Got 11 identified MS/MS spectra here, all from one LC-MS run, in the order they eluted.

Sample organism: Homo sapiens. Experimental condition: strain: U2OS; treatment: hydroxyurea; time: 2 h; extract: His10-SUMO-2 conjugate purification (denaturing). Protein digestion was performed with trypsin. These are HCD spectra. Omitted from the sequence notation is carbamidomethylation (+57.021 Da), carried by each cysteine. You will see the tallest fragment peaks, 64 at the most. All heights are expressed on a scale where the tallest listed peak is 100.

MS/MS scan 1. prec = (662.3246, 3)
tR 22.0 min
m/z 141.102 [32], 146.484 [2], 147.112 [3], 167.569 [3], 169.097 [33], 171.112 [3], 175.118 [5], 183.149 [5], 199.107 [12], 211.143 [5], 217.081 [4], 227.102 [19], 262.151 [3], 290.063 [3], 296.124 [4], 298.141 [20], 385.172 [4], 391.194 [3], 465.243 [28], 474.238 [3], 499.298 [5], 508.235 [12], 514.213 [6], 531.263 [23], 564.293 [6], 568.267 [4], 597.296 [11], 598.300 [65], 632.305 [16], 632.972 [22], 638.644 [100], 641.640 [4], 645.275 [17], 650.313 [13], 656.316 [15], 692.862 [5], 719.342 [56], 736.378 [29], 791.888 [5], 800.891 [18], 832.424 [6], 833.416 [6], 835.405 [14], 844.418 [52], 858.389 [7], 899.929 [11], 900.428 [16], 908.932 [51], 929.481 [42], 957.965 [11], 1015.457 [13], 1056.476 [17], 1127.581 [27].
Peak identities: a(2) = 141.102; b(2) = 169.097; internal PT-CO = 171.112; y(1) = 175.118; internal PL-CO = 183.149; internal PT = 199.107; internal PL = 211.143; internal ES = 217.081; internal PE = 227.102; b(3) = 298.141; b(4) = 385.172; y(9) 2+ = 465.243; y(4) = 474.238; b(5) = 514.213; y(5) = 531.263; y(11) 2+ = 564.293; b(11)-H2O 2+ = 568.267; y(6) = 632.305; y(18) 3+ = 638.644; precursor-H2O 3+ = 656.316; y(13) 2+ = 692.862; y(7) = 719.342; y(14) 2+ = 736.378; y(15)-H2O 2+ = 791.888; y(15) 2+ = 800.891; y(8) = 832.424; y(16)-H2O 2+ = 835.405; y(16) 2+ = 844.418; b(8) = 858.389; y(17)-H2O 2+ = 899.929; y(17)-NH3 2+ = 900.428; y(17) 2+ = 908.932; y(9) = 929.481; b(10) = 1056.476; y(11) = 1127.581
Putative peptide: APESESEKPTPLSTGQGNR
Estimated confidence: near certain
Lower-ranked matches: none found
Monoisotopic mass: 1983.9498 Da
Error: +1.1 ppm
Intensity explained: 78%
Bond coverage: 14 of 18
Source protein: Zinc finger protein 518A (ZNF518A, Q6AHZ1)
Taxon: Homo sapiens

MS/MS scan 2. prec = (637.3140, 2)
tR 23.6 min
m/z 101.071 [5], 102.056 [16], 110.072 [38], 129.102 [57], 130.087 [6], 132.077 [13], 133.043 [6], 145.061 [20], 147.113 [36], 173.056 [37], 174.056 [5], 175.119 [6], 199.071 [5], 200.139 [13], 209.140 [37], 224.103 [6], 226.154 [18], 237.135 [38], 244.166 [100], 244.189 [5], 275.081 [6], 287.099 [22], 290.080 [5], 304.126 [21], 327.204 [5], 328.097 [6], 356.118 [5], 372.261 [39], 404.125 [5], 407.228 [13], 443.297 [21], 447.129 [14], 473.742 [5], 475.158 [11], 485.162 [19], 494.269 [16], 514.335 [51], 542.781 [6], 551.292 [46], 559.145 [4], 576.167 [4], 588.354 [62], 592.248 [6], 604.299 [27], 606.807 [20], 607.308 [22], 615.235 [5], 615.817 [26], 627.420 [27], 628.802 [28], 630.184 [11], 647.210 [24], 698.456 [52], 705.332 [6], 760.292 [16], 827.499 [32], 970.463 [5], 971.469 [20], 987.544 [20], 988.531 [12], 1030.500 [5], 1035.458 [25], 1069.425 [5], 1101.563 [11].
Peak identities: E immonium = 102.056; y(1)-H2O = 129.102; y(1)-NH3 = 130.087; C(cam) immonium = 133.043; a(1) = 145.061; y(1) = 147.113; b(1) = 173.056; internal AK = 200.139; y(2)-H2O = 226.154; y(2) = 244.166; internal NC = 275.081; b(2) = 287.099; internal CE = 290.080; internal ALAA = 327.204; y(3) = 372.261; internal NCE = 404.125; y(4) = 443.297; b(3) = 447.129; internal NCEA = 475.158; y(9) 2+ = 494.269; y(5) = 514.335; y(10)-NH3 2+ = 542.781; y(10) 2+ = 551.292; b(4)-NH3 = 559.145; b(4) = 576.167; y(6) = 627.420; precursor-NH3 2+ = 628.802; b(5)-NH3 = 630.184; b(5) = 647.210; y(7) = 698.456; b(6) = 760.292; y(8) = 827.499; y(10) = 1101.563
Putative peptide: (carb)-ENCEALAAKPK
Estimated confidence: near certain
Lower-ranked matches: none found
Monoisotopic mass: 1272.6132 Da
Error: +0.2 ppm
Intensity explained: 61%
Bond coverage: 10 of 10
Source protein: Zinc finger and BTB domain-containing protein 38 (ZBTB38, Q8NAP3)
Taxon: Homo sapiens

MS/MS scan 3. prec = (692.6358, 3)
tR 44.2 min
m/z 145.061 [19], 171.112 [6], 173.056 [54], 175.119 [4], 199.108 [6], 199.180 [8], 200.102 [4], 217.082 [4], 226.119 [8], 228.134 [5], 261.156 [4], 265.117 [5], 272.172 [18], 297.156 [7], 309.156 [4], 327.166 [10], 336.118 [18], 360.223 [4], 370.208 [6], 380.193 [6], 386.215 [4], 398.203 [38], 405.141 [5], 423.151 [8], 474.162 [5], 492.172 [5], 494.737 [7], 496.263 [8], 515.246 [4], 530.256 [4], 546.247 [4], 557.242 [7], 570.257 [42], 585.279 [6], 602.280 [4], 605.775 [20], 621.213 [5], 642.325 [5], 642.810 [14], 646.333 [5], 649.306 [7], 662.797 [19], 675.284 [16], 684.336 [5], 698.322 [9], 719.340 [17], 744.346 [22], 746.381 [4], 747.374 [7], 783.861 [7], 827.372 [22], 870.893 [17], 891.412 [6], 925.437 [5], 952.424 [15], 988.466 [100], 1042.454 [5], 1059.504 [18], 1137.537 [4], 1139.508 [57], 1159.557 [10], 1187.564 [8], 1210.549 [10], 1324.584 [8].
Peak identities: a(1) = 145.061; b(1) = 173.056; y(1) = 175.119; internal SE = 217.082; internal LN = 228.134; y(2) = 272.172; b(2) = 336.118; b(3)-H2O = 405.141; b(3) = 423.151; b(4)-H2O = 492.172; y(4) = 496.263; y(10) 2+ = 570.257; y(11) 2+ = 605.775; b(5)-H2O = 621.213; y(12) 2+ = 662.797; y(6) = 698.322; y(13) 2+ = 719.340; y(14) 2+ = 783.861; y(7) = 827.372; y(16) 2+ = 870.893; y(17) 2+ = 952.424; y(9) = 1042.454; y(10) = 1139.508; y(11) = 1210.549; y(12) = 1324.584
Putative peptide: (carb)-EYSSELNAPSQESDSHPR
Estimated confidence: near certain
Lower-ranked matches: none found
Monoisotopic mass: 2074.8828 Da
Error: +1.3 ppm
Intensity explained: 50%
Bond coverage: 14 of 17
Source protein: RNA-binding protein 25 (RBM25, P49756)
Taxon: Homo sapiens

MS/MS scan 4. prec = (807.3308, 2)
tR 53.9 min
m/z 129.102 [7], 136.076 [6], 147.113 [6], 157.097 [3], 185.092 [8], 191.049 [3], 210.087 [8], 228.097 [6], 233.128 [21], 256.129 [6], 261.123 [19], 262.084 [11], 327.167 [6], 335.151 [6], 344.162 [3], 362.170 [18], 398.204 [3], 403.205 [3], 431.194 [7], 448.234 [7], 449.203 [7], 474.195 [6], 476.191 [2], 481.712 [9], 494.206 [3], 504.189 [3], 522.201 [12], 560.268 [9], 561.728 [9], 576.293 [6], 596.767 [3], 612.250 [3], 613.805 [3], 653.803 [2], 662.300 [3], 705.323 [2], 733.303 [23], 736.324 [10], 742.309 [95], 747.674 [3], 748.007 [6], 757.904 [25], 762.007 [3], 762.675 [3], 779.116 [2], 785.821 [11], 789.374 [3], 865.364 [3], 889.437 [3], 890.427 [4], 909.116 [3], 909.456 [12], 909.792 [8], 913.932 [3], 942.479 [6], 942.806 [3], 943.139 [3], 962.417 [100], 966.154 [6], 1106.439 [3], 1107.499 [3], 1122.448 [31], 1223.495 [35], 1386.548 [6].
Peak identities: Y immonium = 136.076; b(2)-H2O = 210.087; b(2) = 228.097; internal PY-CO = 233.128; internal PY = 261.123; internal TC = 262.084; y(2) = 335.151; internal PYT-H2O = 344.162; internal PYT = 362.170; y(3) = 448.234; b(4)-H2O = 474.195; y(8) 2+ = 481.712; internal PYTC = 522.201; y(9) 2+ = 561.728; y(5) = 576.293; y(10) 2+ = 612.250; y(12)-H2O 2+ = 733.303; y(6) = 736.324; y(12) 2+ = 742.309; y(7) = 865.364; y(8) = 962.417; y(9) = 1122.448; y(10) = 1223.495; y(11) = 1386.548
Putative peptide: (carb)-SPYTCPECGAICR
Estimated confidence: near certain
Lower-ranked matches: none found
Monoisotopic mass: 1612.6432 Da
Error: +2.4 ppm
Intensity explained: 69%
Bond coverage: 10 of 12
Source protein: Zinc finger protein 532 (ZNF532, Q9HCE3)
Taxon: Homo sapiens

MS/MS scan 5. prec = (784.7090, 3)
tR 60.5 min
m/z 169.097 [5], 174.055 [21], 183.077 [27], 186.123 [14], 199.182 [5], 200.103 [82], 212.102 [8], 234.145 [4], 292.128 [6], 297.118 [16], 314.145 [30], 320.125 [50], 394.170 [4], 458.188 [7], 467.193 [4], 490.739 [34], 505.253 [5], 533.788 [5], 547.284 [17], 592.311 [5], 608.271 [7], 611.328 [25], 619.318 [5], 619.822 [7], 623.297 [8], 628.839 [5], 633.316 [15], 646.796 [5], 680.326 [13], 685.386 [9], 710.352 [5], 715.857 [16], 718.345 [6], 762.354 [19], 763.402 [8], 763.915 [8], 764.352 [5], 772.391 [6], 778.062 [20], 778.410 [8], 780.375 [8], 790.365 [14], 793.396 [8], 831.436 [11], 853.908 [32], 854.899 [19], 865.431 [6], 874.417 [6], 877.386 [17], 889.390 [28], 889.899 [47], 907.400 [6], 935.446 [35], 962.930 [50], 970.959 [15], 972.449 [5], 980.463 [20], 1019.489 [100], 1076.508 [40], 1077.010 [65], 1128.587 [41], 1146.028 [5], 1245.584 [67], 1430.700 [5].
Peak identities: internal PA = 169.097; b(2)-NH3 = 183.077; internal GK = 186.123; b(2) = 200.103; internal NP = 212.102; b(3)-NH3 = 297.118; b(3) = 314.145; b(4)-NH3 = 394.170; y(5) = 505.253; internal PAYFE = 608.271; y(13) 2+ = 623.297; y(7) = 633.316; y(15) 2+ = 715.857; y(8) = 762.354; y(16) 2+ = 780.375; y(17) 2+ = 853.908; y(9) = 877.386; y(18) 2+ = 935.446; y(19) 2+ = 970.959; y(10)-H2O = 972.449; y(20) 2+ = 1019.489; y(21) 2+ = 1076.508; y(21) 2+ M+1 = 1077.010; y(13) = 1245.584; y(15) = 1430.700
Putative peptide: AQNPAYFEGKPASLDEGAMAGAR isolated at M+1
Estimated confidence: very likely
Lower-ranked matches: none found
Monoisotopic mass: 2350.1012 Da
Intensity explained: 54%
Bond coverage: 12 of 22
Source protein: IQ motif and SEC7 domain-containing protein 2 (IQSEC2, Q5JU85)
Taxon: Homo sapiens

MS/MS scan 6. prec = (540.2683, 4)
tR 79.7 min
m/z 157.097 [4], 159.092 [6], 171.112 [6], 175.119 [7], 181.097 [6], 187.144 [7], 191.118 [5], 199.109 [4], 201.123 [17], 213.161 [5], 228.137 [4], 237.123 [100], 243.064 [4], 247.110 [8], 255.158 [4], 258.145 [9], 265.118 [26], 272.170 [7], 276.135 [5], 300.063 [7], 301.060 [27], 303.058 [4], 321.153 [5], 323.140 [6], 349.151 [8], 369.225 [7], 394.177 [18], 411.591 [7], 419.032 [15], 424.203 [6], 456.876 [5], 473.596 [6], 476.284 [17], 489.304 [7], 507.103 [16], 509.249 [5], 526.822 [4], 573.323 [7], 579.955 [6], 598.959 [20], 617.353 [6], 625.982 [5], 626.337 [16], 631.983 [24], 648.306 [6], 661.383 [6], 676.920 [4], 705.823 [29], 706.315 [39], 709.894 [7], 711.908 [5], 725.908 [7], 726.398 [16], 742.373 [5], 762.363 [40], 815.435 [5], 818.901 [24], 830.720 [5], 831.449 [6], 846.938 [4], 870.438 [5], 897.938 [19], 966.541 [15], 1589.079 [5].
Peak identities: internal VG = 157.097; W immonium = 159.092; y(1) = 175.119; a(2) = 237.123; b(2)-H2O = 247.110; internal VGT = 258.145; b(2) = 265.118; y(2) = 272.170; y(3) = 369.225; y(8)-NH3 2+ = 509.249; y(14) 3+ = 579.955; y(15) 3+ = 598.959; y(5) = 626.337; y(16) 3+ = 631.983; y(10) 2+ = 648.306; y(11) 2+ = 705.823; y(12) 2+ = 762.363; y(13) 2+ = 818.901; y(15) 2+ = 897.938
Putative peptide: TYVGTLLDCTRHDWAPPR
Estimated confidence: near certain
Lower-ranked matches: none found
Monoisotopic mass: 2157.0426 Da
Error: +0.7 ppm
Intensity explained: 49%
Bond coverage: 11 of 17
Source protein: Zinc finger protein 609 (ZNF609, O15014)
Taxon: Homo sapiens

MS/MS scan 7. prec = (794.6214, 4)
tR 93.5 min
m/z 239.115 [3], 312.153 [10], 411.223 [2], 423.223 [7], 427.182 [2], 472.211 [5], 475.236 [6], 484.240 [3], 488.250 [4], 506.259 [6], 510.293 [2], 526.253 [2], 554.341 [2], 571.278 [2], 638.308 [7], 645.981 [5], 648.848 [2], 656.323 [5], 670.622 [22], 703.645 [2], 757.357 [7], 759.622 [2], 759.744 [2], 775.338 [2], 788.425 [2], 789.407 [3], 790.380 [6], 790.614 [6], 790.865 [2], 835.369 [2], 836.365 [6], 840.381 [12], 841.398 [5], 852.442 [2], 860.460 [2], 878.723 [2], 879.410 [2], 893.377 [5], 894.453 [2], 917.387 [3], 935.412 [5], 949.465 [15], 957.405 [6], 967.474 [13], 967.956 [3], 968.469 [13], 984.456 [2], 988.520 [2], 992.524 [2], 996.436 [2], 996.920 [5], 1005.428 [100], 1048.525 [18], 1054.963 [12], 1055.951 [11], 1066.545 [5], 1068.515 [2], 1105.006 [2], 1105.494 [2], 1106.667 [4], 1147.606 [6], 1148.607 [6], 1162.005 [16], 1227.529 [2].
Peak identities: internal DPV = 312.153; internal PVDV = 411.223; b(4)-NH3 = 423.223; internal DPVD = 427.182; y(3) = 472.211; internal PVDVV = 510.293; y(4) = 571.278; b(6)-H2O = 638.308; b(6) = 656.323; y(15) 3+ = 670.622; y(16) 3+ = 703.645; y(5) = 757.357; y(12) 2+ = 835.369; y(20) 3+ = 840.381; b(8) = 852.442; y(21) 3+ = 878.723; y(6) = 917.387; b(9)-H2O = 949.465; b(9) = 967.474; b(9) M+1 = 968.469; y(15)-H2O 2+ = 996.436; y(15)-NH3 2+ = 996.920; y(15) 2+ = 1005.428; b(10)-H2O = 1048.525; y(16) 2+ = 1054.963; b(10) = 1066.545; b(11)-H2O = 1147.606; b(11)-H2O M+1 = 1148.607; y(18) 2+ = 1162.005; y(8) = 1227.529
Putative peptide: QPLTTDPVDVVPQDGRNDFYCWVCHR isolated at M+1
Estimated confidence: very likely
Lower-ranked matches: none found
Monoisotopic mass: 3173.4447 Da
Intensity explained: 71%
Bond coverage: 12 of 25
Source protein: MYND-type zinc finger-containing chromatin reader ZMYND8 (ZMYND8, Q9ULU4)
Taxon: Homo sapiens

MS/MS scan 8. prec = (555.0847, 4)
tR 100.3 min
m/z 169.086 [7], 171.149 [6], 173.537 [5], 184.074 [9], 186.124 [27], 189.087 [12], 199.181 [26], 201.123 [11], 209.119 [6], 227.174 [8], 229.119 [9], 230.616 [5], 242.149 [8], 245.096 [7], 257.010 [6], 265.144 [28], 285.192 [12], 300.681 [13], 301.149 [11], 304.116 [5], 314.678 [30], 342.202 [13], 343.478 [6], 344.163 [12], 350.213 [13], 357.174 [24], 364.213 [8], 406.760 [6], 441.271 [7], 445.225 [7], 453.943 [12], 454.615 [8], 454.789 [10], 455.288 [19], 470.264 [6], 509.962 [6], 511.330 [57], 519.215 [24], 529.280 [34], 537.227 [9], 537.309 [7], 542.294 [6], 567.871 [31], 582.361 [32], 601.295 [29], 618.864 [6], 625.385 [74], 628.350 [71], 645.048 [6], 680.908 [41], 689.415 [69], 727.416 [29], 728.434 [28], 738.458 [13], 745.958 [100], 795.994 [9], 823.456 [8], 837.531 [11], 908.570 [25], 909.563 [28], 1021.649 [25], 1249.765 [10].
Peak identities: b(2) = 186.124; internal IL-CO = 199.181; internal DI-CO = 201.123; internal IL = 227.174; internal DI = 229.119; internal LQ = 242.149; internal PM(ox) = 245.096; b(5) 2+ = 265.144; b(3) = 285.192; b(6) 2+ = 314.678; internal DIL = 342.202; internal VPM(ox) = 344.163; internal LQD = 357.174; b(7) 2+ = 364.213; y(8) 2+ = 454.789; internal LQDI = 470.264; y(9) 2+ = 511.330; b(5) = 529.280; b(10) 2+ = 542.294; y(10) 2+ = 567.871; y(5) = 582.361; y(11) 2+ = 625.385; b(6) = 628.350; y(17) 3+ = 645.048; y(12)-NH3 2+ = 680.908; y(12) 2+ = 689.415; b(7) = 727.416; y(6) = 738.458; y(13) 2+ = 745.958; y(7) = 837.531; y(8) = 908.570; y(9) = 1021.649; y(11) = 1249.765
Putative peptide: GKVPM(ox)VVLQDILAVRPPQIK
Estimated confidence: near certain
Lower-ranked matches: none found
Monoisotopic mass: 2216.3079 Da
Error: +0.8 ppm
Intensity explained: 73%
Bond coverage: 13 of 19
Source protein: Chromatin assembly factor 1 subunit A (CHAF1A, Q13111)
Taxon: Homo sapiens

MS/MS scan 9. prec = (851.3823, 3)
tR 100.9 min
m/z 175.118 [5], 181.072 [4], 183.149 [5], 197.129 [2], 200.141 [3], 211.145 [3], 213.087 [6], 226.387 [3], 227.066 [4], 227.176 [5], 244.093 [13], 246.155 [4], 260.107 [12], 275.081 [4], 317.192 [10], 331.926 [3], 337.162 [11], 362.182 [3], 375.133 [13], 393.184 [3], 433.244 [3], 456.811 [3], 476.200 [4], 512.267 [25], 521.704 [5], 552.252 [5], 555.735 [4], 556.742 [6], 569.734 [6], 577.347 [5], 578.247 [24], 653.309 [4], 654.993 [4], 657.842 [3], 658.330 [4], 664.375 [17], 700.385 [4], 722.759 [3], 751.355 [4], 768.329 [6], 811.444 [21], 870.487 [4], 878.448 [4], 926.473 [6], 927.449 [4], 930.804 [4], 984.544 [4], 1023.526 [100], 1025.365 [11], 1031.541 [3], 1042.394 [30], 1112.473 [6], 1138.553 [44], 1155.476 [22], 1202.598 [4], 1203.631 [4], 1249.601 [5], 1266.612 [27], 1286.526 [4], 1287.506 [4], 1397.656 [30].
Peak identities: y(1) = 175.118; b(1) = 181.072; internal DP = 213.087; internal QD = 244.093; y(2) = 246.155; internal MQ = 260.107; internal CN = 275.081; y(3) = 317.192; b(3) = 337.162; internal MQD = 375.133; y(9) 2+ = 512.267; b(9) 2+ = 521.704; b(5) = 552.252; b(10)-NH3 2+ = 569.734; y(5) = 577.347; b(10) 2+ = 578.247; y(6) = 664.375; b(7) = 768.329; y(7) = 811.444; y(8) = 926.473; y(9) = 1023.526; b(9)-NH3 = 1025.365; b(9) = 1042.394; y(10) = 1138.553; b(10) = 1155.476; y(11) = 1266.612; b(11) = 1286.526; y(12) = 1397.656
Putative peptide: (carb)-HGVSQTDCNIMQDPDFSFLAAR
Estimated confidence: near certain
Lower-ranked matches: none found
Monoisotopic mass: 2551.1220 Da
Error: +1.2 ppm
Intensity explained: 79%
Bond coverage: 16 of 21
Source protein: Chromodomain-helicase-DNA-binding protein 8 (CHD8, Q9HCK8)
Taxon: Homo sapiens

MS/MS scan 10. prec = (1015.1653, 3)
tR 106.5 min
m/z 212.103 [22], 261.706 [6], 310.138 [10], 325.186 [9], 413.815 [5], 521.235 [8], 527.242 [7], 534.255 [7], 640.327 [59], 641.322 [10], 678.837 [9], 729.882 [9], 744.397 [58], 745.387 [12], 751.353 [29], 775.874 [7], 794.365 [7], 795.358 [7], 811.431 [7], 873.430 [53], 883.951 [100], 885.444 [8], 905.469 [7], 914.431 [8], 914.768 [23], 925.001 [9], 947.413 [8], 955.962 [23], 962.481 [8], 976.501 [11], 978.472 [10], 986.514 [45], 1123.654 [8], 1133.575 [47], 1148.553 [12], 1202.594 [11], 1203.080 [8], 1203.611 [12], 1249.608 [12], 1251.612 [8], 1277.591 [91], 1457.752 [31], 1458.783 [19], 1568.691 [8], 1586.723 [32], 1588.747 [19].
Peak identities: internal PN = 212.103; internal PPD = 310.138; internal PNL = 325.186; internal PPDPN = 521.235; b(4) = 527.242; y(4) = 534.255; b(5) = 640.327; y(6) = 744.397; y(7) = 873.430; y(15) 2+ = 883.951; b(8) = 905.469; b(18) 2+ = 955.962; b(9) = 976.501; y(8) = 986.514; y(9) = 1133.575; b(11) = 1148.553; y(22) 2+ = 1202.594; b(12) = 1277.591; y(12) = 1457.752; b(15)-H2O = 1568.691; b(15) = 1586.723
Putative peptide: (pyro)-QVCRLPPAAGDEPPDPNLFIEPITEER
Estimated confidence: very likely
Lower-ranked matches: none found
Monoisotopic mass: 3042.4757 Da
Error: -0.5 ppm
Intensity explained: 71%
Bond coverage: 12 of 26
Source protein: Chromodomain-helicase-DNA-binding protein 8 (CHD8, Q9HCK8)
Taxon: Homo sapiens

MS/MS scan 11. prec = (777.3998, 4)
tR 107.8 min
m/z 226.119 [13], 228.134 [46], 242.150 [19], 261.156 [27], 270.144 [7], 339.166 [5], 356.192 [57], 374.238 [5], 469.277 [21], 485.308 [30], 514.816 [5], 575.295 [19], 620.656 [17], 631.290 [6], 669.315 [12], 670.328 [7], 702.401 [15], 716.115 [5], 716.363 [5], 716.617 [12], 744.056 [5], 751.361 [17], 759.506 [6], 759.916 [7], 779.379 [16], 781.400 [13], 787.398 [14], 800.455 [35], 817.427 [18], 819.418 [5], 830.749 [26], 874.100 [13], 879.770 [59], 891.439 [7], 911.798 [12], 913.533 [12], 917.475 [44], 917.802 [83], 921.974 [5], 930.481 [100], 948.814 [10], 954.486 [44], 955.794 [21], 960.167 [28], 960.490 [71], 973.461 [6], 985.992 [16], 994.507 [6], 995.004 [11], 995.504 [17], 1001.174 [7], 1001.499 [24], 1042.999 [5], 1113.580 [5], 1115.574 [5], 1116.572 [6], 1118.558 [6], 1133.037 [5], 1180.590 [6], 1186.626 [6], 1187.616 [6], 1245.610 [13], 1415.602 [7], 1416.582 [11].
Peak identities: internal QP = 226.119; b(2) = 228.134; internal LQ = 242.150; y(2) = 261.156; b(3)-NH3 = 339.166; b(3) = 356.192; y(3) = 374.238; b(4) = 469.277; y(9) 2+ = 514.816; y(16) 3+ = 620.656; y(12) 2+ = 702.401; y(19) 3+ = 744.056; y(13) 2+ = 759.916; y(14) 2+ = 817.427; y(21) 3+ = 830.749; y(22) 3+ = 879.770; y(23) 3+ = 917.475; y(23) 3+ M+1 = 917.802; y(16)-NH3 2+ = 921.974; y(16) 2+ = 930.481; y(24) 3+ = 960.167; b(8)-NH3 = 973.461; y(17)-NH3 2+ = 985.992; y(17) 2+ = 994.507; y(17) 2+ M+1 = 995.004; y(17) 2+ M+2 = 995.504; y(19) 2+ = 1115.574; b(9) = 1118.558; y(21) 2+ = 1245.610
Putative peptide: NLQLFMENKQPEDDLFDRLNTGILNK isolated at M+1
Estimated confidence: very likely
Lower-ranked matches: none found
Monoisotopic mass: 3104.5601 Da
Intensity explained: 59%
Bond coverage: 13 of 25
Source protein: DNA topoisomerase 1 (TOP1, P11387)
Taxon: Homo sapiens